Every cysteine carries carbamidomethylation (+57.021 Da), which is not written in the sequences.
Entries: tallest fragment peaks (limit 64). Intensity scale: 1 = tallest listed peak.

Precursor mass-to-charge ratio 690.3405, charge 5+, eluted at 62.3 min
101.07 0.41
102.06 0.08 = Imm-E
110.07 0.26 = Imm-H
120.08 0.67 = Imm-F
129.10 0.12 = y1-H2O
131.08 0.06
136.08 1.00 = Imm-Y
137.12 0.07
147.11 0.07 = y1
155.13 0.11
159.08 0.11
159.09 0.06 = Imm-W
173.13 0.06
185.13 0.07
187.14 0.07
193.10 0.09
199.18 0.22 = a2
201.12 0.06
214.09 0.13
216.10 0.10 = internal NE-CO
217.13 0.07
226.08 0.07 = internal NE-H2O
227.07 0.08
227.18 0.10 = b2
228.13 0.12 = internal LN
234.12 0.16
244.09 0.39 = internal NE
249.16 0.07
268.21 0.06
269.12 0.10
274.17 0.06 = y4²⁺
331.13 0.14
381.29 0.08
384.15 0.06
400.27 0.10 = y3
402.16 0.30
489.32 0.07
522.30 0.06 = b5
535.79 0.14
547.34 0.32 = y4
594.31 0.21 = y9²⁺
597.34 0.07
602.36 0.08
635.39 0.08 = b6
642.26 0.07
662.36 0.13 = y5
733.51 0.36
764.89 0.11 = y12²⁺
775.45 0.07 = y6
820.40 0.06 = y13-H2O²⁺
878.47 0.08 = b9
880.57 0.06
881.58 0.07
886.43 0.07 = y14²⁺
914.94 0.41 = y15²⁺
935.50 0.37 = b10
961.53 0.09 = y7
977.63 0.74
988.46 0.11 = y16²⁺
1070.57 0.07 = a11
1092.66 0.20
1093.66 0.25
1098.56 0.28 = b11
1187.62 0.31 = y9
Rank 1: LITHGLGGEGYLNFM(+15.99)GNEFGHPEWLDFPRK (99%)
PTMs: oxidation on M15
Chemical formula: C159H227N41O44S
Mass error: +4.5 ppm
Explained intensity: 58%
Bonds covered: 17 of 29
Protein match: 1,4-alpha-glucan-branching enzyme (GBE1, Q04446)
Organism: Homo sapiens
Observed mass: 3446.666 Da
Stretches of unproven order: T3-G5, G7-E9, L12-F14, N17-E18, F19-H21, P22-E23, P28-R29

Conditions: The sample analysed here came from Homo sapiens. Protein digestion was performed with trypsin. The fragments were produced by HCD.